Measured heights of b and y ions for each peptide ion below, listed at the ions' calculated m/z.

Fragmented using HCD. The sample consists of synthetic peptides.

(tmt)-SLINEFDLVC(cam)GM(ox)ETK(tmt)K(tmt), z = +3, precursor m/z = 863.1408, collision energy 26
[
[317.202 14] (b_1)
[376.276 44] (y_1)
[417.794 30] (y_3²⁺)
[430.286 27] (b_2)
[482.316 11] (y_4²⁺)
[543.370 44] (b_3)
[584.344 17] (y_6²⁺)
[657.413 16] (b_4)
[664.359 40] (y_7²⁺)
[713.894 16] (y_8²⁺)
[770.436 89] (y_9²⁺)
[786.456 33] (b_5)
[827.949 11] (y_10²⁺)
[834.581 14] (y_3)
[901.483 21] (y_11²⁺)
[933.524 10] (b_6)
[1023.026 38] (y_13²⁺)
[1048.551 100] (b_7)
[1079.568 17] (y_14²⁺)
[1106.573 24] (b_15²⁺)
[1136.110 14] (y_15²⁺)
[1161.635 25] (b_8)
[1167.681 17] (y_6)
[1260.704 29] (b_9)
[1327.711 25] (y_7)
]

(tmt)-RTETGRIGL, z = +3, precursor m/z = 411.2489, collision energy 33
[
[132.102 52] (y_1)
[189.123 54] (y_2)
[193.639 29] (b_1²⁺)
[244.163 15] (b_2²⁺)
[302.207 8] (y_3)
[308.684 46] (b_3²⁺)
[359.208 40] (b_4²⁺)
[373.214 58] (y_7²⁺)
[387.719 15] (b_5²⁺)
[423.738 4] (y_8²⁺)
[465.770 8] (b_6²⁺)
[487.319 4] (b_2)
[515.330 88] (y_5)
[616.378 100] (y_6)
[745.420 17] (y_7)
[774.431 4] (b_5)
[846.468 17] (y_8)
]

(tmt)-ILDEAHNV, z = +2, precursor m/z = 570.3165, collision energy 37
[
[118.086 1] (y_1)
[232.129 9] (y_2)
[343.254 15] (b_1)
[369.188 10] (y_3)
[440.225 2] (y_4)
[454.756 25] (b_6²⁺)
[456.338 9] (b_2)
[511.777 17] (b_7²⁺)
[569.268 1] (y_5)
[571.365 62] (b_3)
[700.408 69] (b_4)
[771.445 100] (b_5)
[908.504 2] (b_6)
]

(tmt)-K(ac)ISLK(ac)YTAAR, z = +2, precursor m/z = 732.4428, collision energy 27
[
[175.119 48] (y_1)
[317.193 9] (y_3)
[400.276 100] (b_1)
[418.241 6] (y_4)
[442.294 24] (b_5²⁺)
[513.360 43] (b_2)
[574.350 10] (b_7²⁺)
[581.304 18] (y_5)
[600.392 18] (b_3)
[713.476 27] (b_4)
[751.410 25] (y_6)
[864.494 12] (y_7)
[883.581 41] (b_5)
[951.526 55] (y_8)
[1046.645 21] (b_6)
[1064.610 67] (y_9)
[1147.692 12] (b_7)
[1218.729 9] (b_8)
[1289.767 21] (b_9)
]

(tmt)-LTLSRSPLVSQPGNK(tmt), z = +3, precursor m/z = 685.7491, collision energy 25
[
[322.700 38] (y_4²⁺)
[343.254 13] (b_1)
[376.276 9] (y_1)
[386.729 2] (y_5²⁺)
[400.763 8] (b_5²⁺)
[444.279 14] (b_6²⁺)
[490.319 2] (y_2)
[547.340 8] (y_3)
[549.348 5] (b_8²⁺)
[557.386 3] (b_3)
[598.882 19] (b_9²⁺)
[644.393 100] (y_4)
[706.427 91] (b_11²⁺)
[749.931 5] (y_12²⁺)
[754.954 5] (b_12²⁺)
[772.451 5] (y_5)
[806.473 7] (y_13²⁺)
[840.486 4] (b_14²⁺)
[856.996 23] (y_14²⁺)
[859.484 13] (y_6)
[1168.689 7] (y_9)
[1196.756 5] (b_9)
[1255.721 3] (y_10)
]

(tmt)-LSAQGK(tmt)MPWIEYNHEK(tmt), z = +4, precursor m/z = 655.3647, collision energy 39
[
[321.692 40] (y_3²⁺)
[343.254 15] (b_1)
[376.276 72] (y_1)
[378.714 9] (y_4²⁺)
[430.286 8] (b_2)
[460.245 9] (y_5²⁺)
[501.323 11] (b_3)
[505.318 77] (y_2)
[522.334 65] (b_6²⁺)
[524.767 4] (y_6²⁺)
[581.309 3] (y_7²⁺)
[587.855 100] (b_7²⁺)
[629.382 8] (b_4)
[636.381 9] (b_8²⁺)
[642.377 35] (y_3)
[686.403 4] (b_5)
[705.380 1] (b_14³⁺)
[722.875 4] (y_9²⁺)
[729.421 52] (b_9²⁺)
[748.394 4] (b_15³⁺)
[756.420 15] (y_4)
[759.401 7] (y_15³⁺)
[785.963 20] (b_10²⁺)
[850.484 39] (b_11²⁺)
[919.484 8] (y_5)
[932.016 5] (b_12²⁺)
[989.037 11] (b_13²⁺)
[1043.661 3] (b_6)
[1048.526 7] (y_6)
[1161.610 1] (y_7)
[1174.702 3] (b_7)
]

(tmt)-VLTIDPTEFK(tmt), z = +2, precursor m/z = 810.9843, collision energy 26
[
[329.239 34] (b_1)
[376.276 11] (y_1)
[442.323 23] (b_2)
[523.344 15] (y_2)
[543.370 18] (b_3)
[646.869 1] (y_9²⁺)
[652.387 3] (y_3)
[656.454 17] (b_4)
[753.434 2] (y_4)
[771.481 99] (b_5)
[850.487 100] (y_5)
[965.514 18] (y_6)
[969.582 1] (b_7)
[1078.598 7] (y_7)
[1098.624 5] (b_8)
[1179.646 10] (y_8)
[1245.693 2] (b_9)
[1292.730 13] (y_9)
]

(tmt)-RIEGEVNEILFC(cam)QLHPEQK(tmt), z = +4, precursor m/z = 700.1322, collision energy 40
[
[193.639 1] (b_1²⁺)
[314.703 3] (b_3²⁺)
[343.213 2] (b_4²⁺)
[365.718 7] (y_4²⁺)
[376.276 21] (y_1)
[386.271 3] (b_1)
[407.735 20] (b_5²⁺)
[434.248 5] (y_5²⁺)
[457.269 6] (b_6²⁺)
[504.334 26] (y_2)
[514.290 27] (b_7²⁺)
[578.812 98] (b_8²⁺)
[628.398 5] (b_3)
[633.377 18] (y_3)
[635.354 62] (b_9²⁺)
[685.419 3] (b_4)
[691.896 44] (b_10²⁺)
[708.369 3] (y_9²⁺)
[730.430 100] (y_4)
[764.911 3] (y_10²⁺)
[765.430 12] (b_11²⁺)
[814.462 11] (b_5)
[845.445 4] (b_12²⁺)
[867.489 7] (y_5)
[909.474 4] (b_13²⁺)
[913.530 4] (b_6)
[980.573 2] (y_6)
[1027.573 6] (b_7)
[1156.616 16] (b_8)
[1268.662 1] (y_8)
[1269.700 6] (b_9)
[1382.784 4] (b_10)
[1529.853 2] (b_11)
]

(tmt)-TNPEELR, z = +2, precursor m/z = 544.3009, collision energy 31
[
[175.119 34] (y_1)
[288.203 97] (y_2)
[331.218 10] (b_1)
[417.246 15] (y_3)
[445.261 27] (b_2)
[542.314 1] (b_3)
[643.341 19] (y_5)
[671.356 33] (b_4)
[757.384 13] (y_6)
[800.399 100] (b_5)
[913.483 19] (b_6)
]

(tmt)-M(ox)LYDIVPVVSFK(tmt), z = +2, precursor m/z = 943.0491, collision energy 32
[
[376.276 18] (y_1)
[377.206 14] (b_1)
[490.290 8] (b_2)
[523.344 13] (y_2)
[610.376 29] (y_3)
[653.353 7] (b_3)
[709.445 14] (y_4)
[768.380 24] (b_4)
[808.513 3] (y_5)
[881.464 20] (b_5)
[905.566 100] (y_6)
[980.532 31] (b_6)
[1004.634 24] (y_7)
[1117.718 24] (y_8)
[1176.654 3] (b_8)
[1232.745 11] (y_9)
[1275.722 3] (b_9)
[1362.754 1] (b_10)
[1395.808 10] (y_10)
[1508.893 6] (y_11)
]

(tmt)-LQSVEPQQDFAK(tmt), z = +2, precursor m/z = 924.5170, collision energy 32
[
[343.254 35] (b_1)
[376.276 34] (y_1)
[447.313 20] (y_2)
[471.313 34] (b_2)
[531.793 4] (y_7²⁺)
[558.345 30] (b_3)
[594.381 57] (y_3)
[657.413 36] (b_4)
[709.408 16] (y_4)
[786.456 100] (b_5)
[837.467 12] (y_5)
[883.509 4] (b_6)
[965.525 4] (y_6)
[1011.567 8] (b_7)
[1062.578 94] (y_7)
[1139.626 5] (b_8)
[1191.621 24] (y_8)
[1254.653 28] (b_9)
[1290.689 10] (y_9)
[1377.721 17] (y_10)
[1401.721 7] (b_10)
[1472.758 7] (b_11)
[1505.780 10] (y_11)
]

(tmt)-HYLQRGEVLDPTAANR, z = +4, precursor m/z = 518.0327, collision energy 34
[
[175.119 5] (y_1)
[289.162 3] (y_2)
[315.172 22] (y_6²⁺)
[360.199 15] (y_3)
[367.229 6] (b_1)
[371.872 6] (b_7³⁺)
[372.685 1] (y_7²⁺)
[404.894 4] (b_8³⁺)
[431.236 36] (y_4)
[464.272 2] (b_5²⁺)
[480.931 10] (b_10³⁺)
[530.292 3] (b_2)
[532.284 23] (y_5)
[557.304 37] (b_7²⁺)
[606.838 49] (b_8²⁺)
[629.337 20] (y_6)
[643.377 1] (b_3)
[663.380 20] (b_9²⁺)
[720.893 100] (b_10²⁺)
[744.363 3] (y_7)
[769.420 2] (b_11²⁺)
]

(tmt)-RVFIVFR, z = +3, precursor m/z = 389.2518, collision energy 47
[
[175.119 100] (y_1)
[193.639 46] (b_1²⁺)
[243.174 11] (b_2²⁺)
[316.708 17] (b_3²⁺)
[322.187 29] (y_2)
[373.250 8] (b_4²⁺)
[386.271 10] (b_1)
[421.256 28] (y_3)
[485.340 5] (b_2)
[534.340 12] (y_4)
[632.408 7] (b_3)
[681.408 5] (y_5)
[780.477 3] (y_6)
]

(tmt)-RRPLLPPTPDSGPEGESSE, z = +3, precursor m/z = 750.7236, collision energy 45
[
[148.060 90] (y_1)
[235.092 59] (y_2)
[271.690 1] (b_2²⁺)
[322.124 4] (y_3)
[376.758 6] (b_4²⁺)
[386.271 14] (b_1)
[433.300 8] (b_5²⁺)
[481.827 12] (b_6²⁺)
[530.353 8] (b_7²⁺)
[542.372 9] (b_2)
[580.877 32] (b_8²⁺)
[629.403 9] (b_9²⁺)
[639.425 3] (b_3)
[686.917 100] (b_10²⁺)
[730.433 15] (b_11²⁺)
[752.509 6] (b_4)
[758.943 60] (b_12²⁺)
[807.470 3] (b_13²⁺)
[865.593 11] (b_5)
[871.991 10] (b_14²⁺)
[900.502 7] (b_15²⁺)
[965.023 3] (b_16²⁺)
]